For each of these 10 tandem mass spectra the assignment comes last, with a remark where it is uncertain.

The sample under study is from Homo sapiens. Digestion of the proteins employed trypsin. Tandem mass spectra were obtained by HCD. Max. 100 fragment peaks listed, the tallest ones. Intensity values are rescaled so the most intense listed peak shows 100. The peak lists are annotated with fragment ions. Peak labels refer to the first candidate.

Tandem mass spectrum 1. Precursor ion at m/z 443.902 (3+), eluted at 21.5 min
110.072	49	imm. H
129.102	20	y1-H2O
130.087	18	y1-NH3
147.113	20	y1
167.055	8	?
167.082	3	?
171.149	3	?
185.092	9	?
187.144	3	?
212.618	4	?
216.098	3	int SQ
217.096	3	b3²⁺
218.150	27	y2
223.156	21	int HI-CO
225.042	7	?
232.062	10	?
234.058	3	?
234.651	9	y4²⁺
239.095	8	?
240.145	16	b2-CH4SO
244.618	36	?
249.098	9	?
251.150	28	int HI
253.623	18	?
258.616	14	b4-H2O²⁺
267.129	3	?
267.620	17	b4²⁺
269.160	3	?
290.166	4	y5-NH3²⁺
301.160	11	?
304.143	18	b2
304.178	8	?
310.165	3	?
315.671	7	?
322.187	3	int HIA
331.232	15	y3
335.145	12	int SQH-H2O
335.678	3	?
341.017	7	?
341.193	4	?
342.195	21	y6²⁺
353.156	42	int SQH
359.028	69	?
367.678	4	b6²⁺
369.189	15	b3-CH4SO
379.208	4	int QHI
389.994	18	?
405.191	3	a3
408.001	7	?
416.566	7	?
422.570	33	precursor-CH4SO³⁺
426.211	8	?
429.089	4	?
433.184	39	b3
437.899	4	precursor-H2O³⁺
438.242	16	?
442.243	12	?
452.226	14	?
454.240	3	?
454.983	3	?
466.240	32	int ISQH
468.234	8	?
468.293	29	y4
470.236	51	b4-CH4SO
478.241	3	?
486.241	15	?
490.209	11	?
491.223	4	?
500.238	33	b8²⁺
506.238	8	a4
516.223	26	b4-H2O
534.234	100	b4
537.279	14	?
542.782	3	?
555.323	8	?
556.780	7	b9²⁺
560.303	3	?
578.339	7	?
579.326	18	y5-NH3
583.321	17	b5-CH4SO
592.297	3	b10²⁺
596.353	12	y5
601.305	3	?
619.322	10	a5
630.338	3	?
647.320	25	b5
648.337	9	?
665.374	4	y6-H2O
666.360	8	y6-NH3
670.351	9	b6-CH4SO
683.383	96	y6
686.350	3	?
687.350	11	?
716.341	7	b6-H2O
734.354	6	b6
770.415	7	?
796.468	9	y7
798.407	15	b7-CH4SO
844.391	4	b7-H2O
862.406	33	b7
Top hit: RM[+15.9949]ETISQHIAK
Confidence in the match: almost certain
Competing matches: none in contention
Matched intensity: 70%
Species: Homo sapiens

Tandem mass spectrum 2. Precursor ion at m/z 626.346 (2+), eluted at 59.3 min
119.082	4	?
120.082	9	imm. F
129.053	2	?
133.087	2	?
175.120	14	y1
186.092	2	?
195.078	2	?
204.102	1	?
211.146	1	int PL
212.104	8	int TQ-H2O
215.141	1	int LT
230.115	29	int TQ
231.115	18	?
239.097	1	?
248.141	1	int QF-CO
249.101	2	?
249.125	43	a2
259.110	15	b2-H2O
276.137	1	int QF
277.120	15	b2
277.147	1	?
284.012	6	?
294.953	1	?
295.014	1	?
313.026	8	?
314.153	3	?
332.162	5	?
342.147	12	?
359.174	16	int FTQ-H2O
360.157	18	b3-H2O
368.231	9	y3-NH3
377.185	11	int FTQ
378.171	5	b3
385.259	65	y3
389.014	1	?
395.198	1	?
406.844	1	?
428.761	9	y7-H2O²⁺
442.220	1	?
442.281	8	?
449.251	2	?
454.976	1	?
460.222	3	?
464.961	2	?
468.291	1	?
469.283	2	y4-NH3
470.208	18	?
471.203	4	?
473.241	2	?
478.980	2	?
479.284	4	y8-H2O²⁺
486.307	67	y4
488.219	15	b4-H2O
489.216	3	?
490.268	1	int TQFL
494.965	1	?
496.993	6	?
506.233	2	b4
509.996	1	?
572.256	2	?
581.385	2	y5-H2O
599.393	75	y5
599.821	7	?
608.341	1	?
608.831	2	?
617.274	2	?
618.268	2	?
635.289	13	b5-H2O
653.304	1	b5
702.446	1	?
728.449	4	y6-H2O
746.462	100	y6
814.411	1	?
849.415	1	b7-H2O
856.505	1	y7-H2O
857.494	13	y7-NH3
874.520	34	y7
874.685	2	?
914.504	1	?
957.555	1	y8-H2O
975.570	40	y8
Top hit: EFTQFLTPLR
Confidence in the match: almost certain
Competing matches: none in contention
Matched intensity: 81%
Species: Homo sapiens

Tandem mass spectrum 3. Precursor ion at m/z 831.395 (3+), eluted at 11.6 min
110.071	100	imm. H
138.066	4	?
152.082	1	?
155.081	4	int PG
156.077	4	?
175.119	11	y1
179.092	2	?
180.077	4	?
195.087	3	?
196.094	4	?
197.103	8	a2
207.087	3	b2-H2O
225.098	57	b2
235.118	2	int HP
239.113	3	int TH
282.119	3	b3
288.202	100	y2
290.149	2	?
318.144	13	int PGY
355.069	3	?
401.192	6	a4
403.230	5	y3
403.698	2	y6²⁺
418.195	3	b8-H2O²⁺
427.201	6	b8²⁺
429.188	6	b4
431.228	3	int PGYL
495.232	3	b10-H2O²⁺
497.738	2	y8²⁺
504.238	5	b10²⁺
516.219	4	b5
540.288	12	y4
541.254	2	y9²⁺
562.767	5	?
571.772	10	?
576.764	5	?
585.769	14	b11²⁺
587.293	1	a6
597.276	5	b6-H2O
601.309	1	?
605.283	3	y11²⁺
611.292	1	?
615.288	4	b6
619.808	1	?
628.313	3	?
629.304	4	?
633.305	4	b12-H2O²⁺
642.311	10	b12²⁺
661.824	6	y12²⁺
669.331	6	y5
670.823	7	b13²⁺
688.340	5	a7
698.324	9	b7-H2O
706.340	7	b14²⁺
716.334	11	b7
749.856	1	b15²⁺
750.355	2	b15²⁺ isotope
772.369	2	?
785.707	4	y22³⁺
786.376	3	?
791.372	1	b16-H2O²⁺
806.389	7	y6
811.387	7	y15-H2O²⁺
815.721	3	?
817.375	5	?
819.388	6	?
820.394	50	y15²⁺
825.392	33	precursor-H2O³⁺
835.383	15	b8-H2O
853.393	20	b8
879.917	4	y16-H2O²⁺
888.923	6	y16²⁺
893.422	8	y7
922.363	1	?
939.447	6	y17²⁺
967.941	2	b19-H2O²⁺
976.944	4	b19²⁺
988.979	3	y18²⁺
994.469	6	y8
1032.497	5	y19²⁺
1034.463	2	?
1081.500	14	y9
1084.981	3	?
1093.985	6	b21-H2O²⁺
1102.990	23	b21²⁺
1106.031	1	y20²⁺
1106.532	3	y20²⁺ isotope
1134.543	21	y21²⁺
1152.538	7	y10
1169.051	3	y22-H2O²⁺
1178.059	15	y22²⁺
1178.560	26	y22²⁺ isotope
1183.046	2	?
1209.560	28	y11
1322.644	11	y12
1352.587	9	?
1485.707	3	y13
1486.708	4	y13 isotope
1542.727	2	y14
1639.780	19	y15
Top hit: HSGFSVTHPGYLGASTSHEHDLR
Confidence in the match: almost certain
Competing matches: none in contention
Matched intensity: 89%
Species: Homo sapiens

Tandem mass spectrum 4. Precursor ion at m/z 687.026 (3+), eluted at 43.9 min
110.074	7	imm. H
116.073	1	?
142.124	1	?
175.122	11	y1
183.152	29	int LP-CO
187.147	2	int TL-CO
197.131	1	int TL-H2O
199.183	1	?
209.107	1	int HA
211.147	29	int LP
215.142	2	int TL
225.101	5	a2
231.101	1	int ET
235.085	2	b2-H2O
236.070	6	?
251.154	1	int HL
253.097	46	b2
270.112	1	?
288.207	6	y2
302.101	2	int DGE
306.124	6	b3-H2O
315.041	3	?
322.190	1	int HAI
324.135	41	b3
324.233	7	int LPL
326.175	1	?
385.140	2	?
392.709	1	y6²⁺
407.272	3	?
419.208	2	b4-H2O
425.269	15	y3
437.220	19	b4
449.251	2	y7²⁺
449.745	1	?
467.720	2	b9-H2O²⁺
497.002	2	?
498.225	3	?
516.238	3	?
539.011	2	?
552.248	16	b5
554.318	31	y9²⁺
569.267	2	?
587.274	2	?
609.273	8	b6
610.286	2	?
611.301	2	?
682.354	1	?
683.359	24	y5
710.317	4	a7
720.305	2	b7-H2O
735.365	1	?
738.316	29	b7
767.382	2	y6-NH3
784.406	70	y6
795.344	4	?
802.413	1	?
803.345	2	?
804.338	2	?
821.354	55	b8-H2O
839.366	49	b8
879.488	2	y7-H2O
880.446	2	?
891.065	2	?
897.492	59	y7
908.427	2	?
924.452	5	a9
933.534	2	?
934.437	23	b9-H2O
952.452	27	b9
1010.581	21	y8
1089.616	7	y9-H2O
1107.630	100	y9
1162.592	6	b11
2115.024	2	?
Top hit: DHAIDGETLPLLTEEHLR
Confidence in the match: almost certain
Competing matches: none in contention
Matched intensity: 93%
Species: Homo sapiens

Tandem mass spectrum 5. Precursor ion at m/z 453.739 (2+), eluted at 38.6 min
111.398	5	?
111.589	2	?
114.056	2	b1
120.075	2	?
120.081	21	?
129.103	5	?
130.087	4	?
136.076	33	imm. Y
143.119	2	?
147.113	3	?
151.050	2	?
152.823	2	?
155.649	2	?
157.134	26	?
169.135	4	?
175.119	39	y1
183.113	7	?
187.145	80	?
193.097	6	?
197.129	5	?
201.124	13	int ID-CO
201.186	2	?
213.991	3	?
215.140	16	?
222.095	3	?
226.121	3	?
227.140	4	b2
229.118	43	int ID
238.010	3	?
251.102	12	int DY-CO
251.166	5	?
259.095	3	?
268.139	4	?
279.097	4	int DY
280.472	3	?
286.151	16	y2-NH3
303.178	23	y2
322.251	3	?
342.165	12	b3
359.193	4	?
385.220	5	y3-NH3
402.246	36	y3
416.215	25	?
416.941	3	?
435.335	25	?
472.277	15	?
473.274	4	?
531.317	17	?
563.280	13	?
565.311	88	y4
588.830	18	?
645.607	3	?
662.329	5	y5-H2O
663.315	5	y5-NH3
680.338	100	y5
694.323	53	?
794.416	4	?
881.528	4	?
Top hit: [+42.0106]-AIDYVQR
Confidence in the match: almost certain
Competing matches: none in contention
Matched intensity: 52%
Species: Homo sapiens

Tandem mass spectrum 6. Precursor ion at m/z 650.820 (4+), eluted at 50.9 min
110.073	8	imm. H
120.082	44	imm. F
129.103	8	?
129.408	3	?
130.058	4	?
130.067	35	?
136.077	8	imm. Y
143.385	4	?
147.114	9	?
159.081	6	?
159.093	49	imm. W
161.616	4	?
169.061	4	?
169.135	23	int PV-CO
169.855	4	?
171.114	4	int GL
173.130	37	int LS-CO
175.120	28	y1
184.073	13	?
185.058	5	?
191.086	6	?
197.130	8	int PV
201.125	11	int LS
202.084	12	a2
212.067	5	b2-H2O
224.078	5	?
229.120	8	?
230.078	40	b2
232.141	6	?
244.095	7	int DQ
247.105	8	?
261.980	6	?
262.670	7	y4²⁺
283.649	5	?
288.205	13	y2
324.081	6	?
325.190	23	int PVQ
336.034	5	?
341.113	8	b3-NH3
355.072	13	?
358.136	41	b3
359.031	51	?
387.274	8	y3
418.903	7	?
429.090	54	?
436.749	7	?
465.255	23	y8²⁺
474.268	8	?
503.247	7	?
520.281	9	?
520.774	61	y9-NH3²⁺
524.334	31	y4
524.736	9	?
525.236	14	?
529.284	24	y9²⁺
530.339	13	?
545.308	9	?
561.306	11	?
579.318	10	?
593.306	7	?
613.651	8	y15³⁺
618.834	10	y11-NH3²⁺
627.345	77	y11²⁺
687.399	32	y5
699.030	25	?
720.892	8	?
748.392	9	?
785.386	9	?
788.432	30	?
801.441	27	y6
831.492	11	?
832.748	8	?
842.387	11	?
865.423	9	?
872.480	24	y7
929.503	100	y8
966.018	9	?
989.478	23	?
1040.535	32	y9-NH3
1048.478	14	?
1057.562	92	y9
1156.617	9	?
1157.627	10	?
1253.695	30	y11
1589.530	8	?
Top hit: NDQFGLSHFN[+0.9840]WPVQGANYHVLR
Confidence in the match: about even
Competing matches: NDQFGLSHFNWPVQGANYHVLR via the M+1 peak (less likely)
Species: Homo sapiens

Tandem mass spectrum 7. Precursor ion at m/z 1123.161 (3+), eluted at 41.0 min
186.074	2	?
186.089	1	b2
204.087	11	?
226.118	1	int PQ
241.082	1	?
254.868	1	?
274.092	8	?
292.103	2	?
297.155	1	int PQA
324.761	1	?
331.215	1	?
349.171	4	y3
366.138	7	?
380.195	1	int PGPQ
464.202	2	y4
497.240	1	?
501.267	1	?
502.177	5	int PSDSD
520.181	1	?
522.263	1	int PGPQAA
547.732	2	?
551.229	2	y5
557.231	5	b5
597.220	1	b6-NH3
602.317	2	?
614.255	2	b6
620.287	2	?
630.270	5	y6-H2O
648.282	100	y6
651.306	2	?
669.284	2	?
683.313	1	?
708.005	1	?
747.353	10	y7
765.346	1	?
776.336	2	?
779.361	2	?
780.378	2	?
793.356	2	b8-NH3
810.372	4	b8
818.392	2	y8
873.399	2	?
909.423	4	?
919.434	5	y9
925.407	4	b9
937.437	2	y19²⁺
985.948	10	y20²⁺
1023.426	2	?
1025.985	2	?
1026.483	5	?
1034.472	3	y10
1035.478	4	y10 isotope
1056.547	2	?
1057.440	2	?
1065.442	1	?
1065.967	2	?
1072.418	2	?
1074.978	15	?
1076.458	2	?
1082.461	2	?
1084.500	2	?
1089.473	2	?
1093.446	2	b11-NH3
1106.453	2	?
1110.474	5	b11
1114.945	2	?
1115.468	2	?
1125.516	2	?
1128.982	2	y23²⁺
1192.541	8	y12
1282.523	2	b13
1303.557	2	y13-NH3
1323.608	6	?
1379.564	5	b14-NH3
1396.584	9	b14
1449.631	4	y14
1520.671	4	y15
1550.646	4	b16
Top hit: NAEQNGPVDGQGDNPGPQAAEQGTDTAVPSDSDK via the M+1 peak
Confidence in the match: highly likely
Competing matches: none in contention
Matched intensity: 65%
Species: Homo sapiens

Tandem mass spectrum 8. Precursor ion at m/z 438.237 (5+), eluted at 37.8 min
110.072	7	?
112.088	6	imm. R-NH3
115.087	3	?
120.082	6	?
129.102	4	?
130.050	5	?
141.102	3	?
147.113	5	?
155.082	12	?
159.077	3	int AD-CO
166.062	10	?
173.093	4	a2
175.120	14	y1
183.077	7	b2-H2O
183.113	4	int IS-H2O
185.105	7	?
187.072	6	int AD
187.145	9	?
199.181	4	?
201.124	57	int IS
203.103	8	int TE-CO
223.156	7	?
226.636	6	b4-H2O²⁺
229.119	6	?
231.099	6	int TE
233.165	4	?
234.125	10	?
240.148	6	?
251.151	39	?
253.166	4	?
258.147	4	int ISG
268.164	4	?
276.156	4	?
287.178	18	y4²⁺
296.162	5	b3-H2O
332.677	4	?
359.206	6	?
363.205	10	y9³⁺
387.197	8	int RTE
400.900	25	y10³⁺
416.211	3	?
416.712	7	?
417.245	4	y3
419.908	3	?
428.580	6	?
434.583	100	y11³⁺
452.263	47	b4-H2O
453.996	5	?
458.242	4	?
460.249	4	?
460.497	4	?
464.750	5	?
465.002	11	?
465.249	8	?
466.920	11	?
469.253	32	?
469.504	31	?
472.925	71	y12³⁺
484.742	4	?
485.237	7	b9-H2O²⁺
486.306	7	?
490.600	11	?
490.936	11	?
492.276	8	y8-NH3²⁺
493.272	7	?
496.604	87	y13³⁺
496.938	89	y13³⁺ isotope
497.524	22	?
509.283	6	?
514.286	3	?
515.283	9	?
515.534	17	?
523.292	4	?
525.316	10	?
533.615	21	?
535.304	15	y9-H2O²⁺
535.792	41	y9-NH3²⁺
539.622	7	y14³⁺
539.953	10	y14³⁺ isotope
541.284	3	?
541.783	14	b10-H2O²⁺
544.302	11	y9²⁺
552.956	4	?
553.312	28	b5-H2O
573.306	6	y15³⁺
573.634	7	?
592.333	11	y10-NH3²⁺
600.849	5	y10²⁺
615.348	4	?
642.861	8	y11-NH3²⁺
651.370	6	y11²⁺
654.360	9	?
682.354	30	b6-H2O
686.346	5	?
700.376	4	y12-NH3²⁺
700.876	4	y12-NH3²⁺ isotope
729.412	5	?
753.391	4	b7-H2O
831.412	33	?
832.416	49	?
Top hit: EALRTEADTISGRVDRLER
Confidence in the match: almost certain
Competing matches: none in contention
Matched intensity: 59%
Species: Homo sapiens

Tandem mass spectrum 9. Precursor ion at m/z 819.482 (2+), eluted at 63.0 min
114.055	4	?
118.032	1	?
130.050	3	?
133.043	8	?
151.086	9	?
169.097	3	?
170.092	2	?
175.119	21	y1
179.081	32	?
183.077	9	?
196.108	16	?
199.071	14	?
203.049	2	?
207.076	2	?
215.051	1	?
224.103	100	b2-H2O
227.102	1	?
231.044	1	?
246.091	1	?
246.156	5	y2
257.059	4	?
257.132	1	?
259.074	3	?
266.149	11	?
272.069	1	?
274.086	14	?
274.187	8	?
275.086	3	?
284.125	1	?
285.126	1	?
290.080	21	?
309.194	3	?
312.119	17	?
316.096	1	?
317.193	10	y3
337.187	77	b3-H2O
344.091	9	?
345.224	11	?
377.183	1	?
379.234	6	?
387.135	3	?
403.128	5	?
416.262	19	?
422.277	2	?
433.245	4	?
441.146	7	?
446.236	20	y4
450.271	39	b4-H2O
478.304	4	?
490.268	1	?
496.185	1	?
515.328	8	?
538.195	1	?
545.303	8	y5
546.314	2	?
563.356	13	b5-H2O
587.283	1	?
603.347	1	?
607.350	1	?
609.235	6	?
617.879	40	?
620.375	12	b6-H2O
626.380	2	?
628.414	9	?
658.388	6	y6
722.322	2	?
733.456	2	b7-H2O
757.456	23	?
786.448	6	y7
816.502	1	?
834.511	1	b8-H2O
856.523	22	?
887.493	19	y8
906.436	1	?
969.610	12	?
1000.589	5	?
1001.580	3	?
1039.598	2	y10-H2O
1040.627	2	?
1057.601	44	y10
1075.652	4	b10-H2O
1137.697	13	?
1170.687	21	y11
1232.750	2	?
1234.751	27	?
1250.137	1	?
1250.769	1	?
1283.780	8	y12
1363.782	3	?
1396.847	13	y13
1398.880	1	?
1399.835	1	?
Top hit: [+42.0106]-QALLLGLTQLVEAAR
Confidence in the match: almost certain
Competing matches: none in contention
Matched intensity: 48%
Species: Homo sapiens

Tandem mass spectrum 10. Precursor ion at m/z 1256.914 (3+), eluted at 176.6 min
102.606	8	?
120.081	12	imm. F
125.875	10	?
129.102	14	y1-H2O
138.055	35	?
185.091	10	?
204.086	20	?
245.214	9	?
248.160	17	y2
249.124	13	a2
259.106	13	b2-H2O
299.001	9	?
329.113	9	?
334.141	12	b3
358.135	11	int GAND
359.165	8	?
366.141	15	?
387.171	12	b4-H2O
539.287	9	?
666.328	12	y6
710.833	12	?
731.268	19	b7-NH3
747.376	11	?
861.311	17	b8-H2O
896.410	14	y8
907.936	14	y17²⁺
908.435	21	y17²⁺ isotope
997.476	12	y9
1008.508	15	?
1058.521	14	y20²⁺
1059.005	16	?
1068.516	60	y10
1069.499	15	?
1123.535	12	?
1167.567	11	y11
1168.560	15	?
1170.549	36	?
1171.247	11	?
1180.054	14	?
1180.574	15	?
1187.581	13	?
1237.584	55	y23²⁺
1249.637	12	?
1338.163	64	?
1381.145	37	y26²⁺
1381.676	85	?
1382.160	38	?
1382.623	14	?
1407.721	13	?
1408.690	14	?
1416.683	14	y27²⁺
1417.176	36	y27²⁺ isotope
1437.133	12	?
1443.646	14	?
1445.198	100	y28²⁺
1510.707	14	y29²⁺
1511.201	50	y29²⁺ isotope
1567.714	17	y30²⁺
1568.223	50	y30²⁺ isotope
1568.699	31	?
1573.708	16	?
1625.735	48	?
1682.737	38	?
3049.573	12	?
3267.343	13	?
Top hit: EFGANDNMGASSITQETSLGGKEEFVATTESTTETK via the M+1 peak
Confidence in the match: more likely than not
Competing matches: EFGANDN[+0.9840]MGASSITQETSLGGKEEFVATTESTTETK (less likely)
Species: Homo sapiens